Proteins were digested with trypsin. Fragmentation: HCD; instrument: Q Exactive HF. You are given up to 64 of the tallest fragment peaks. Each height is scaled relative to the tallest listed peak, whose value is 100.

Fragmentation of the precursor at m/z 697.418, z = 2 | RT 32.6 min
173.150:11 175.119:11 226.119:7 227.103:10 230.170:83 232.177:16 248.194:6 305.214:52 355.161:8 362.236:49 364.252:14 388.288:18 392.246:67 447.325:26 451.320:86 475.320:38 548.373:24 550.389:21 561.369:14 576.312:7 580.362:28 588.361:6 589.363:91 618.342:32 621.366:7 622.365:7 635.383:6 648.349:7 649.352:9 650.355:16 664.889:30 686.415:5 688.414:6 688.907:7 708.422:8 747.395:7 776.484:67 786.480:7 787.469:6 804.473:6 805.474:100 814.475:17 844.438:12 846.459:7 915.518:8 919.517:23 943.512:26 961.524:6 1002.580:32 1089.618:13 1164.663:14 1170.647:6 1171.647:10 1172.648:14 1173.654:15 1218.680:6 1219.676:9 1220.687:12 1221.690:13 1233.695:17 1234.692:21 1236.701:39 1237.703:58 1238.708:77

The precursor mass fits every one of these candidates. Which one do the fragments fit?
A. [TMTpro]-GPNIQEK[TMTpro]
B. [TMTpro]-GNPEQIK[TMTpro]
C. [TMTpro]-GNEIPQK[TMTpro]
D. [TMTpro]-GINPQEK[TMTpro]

It is D, [TMTpro]-GINPQEK[TMTpro].

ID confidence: 99%
Annotated peaks: 305.214 = tag ion, 355.161 = int(PQE), 362.236 = b1, 447.325 = a2, 451.320 = y1, 475.320 = b2, 561.369 = a3, 580.362 = y2, 589.363 = b3, 686.415 = b4, 688.414 = p-H2O++, 688.907 = p-NH3++, 708.422 = y3, 786.480 = a5, 787.469 = y4-H2O, 805.474 = y4, 814.475 = b5, 915.518 = a6, 919.517 = y5, 943.512 = b6